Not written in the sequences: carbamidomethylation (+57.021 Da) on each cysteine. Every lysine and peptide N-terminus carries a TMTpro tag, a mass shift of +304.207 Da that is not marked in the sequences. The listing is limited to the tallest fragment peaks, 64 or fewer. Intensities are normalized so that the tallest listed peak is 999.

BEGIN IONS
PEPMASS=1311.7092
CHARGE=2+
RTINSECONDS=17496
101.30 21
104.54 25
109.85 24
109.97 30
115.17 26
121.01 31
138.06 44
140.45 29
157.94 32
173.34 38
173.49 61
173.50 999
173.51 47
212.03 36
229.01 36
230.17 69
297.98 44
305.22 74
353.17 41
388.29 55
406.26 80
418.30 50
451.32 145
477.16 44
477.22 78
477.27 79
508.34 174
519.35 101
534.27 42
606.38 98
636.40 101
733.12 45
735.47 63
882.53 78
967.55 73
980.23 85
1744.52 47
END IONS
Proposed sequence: TLSVFDSNEDITNFVQGK [probable]
Calculated monoisotopic mass: 2621.3834 Da; Source protein: TBC1 domain family member 8B (Tbc1d8b, A3KGB4); Location: 101-118; Protein's organism: Mus musculus; Measured neutral mass: 2621.404 Da
Peak identities:
cleaved tag: 305.22
b1: 406.26
y1: 451.32
y2: 508.34
b2: 519.35
b3: 606.38
y3: 636.40
y4: 735.47
y5: 882.53
b6: 967.55

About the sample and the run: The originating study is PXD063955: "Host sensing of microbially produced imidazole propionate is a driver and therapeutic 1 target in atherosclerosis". The specimen is from Mus musculus. The sample was digested using trypsin. Tandem mass spectra were obtained on Orbitrap Fusion by means of HCD fragmentation.